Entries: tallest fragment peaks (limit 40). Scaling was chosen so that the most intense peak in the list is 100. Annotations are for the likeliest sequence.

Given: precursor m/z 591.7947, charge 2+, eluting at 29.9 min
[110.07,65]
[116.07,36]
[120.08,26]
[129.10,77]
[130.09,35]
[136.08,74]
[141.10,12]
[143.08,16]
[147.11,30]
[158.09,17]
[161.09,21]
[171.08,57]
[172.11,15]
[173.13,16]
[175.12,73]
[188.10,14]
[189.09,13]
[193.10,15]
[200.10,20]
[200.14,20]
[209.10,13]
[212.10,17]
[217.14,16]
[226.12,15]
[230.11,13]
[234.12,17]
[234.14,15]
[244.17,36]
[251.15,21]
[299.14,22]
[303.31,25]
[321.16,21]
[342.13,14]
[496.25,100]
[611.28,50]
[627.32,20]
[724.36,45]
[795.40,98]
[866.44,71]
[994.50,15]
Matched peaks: 136.08 = imm Y | 143.08 = internal-AA | 158.09 = y1-17 | 161.09 = a2 | 171.08 = b2-18 | 172.11 = internal-QA-28 | 175.12 = y1 | 189.09 = b2 | 200.10 = internal-QA | 212.10 = internal-TQ-18 | 230.11 = internal-TQ | 299.14 = b3-18 | 321.16 = y2-17 | 496.25 = y4 | 611.28 = y5 | 724.36 = y6 | 795.40 = y7 | 866.44 = y8 | 994.50 = y9
First choice: STQAALDSAYR
Assignment confidence: 0.99
Next best: nothing close
Theoretical neutral mass: 1181.5677 Da
From protein: TATA element modulatory factor (Tmf1, B9EKI3)
Residues: 653-663

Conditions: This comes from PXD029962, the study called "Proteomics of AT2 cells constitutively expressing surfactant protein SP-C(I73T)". The material is from Mus musculus. Recorded for this sample: strain: C57BL/6J; material: isolated lung alveolar type 2 cells; genotype: Sftpc I73T knock-in with Emc3 deletion in AT2 cells (I73T/CreERT;Emc3 flox/flox). Proteins were digested with trypsin. Instrument: Q Exactive HF (fragmentation by HCD).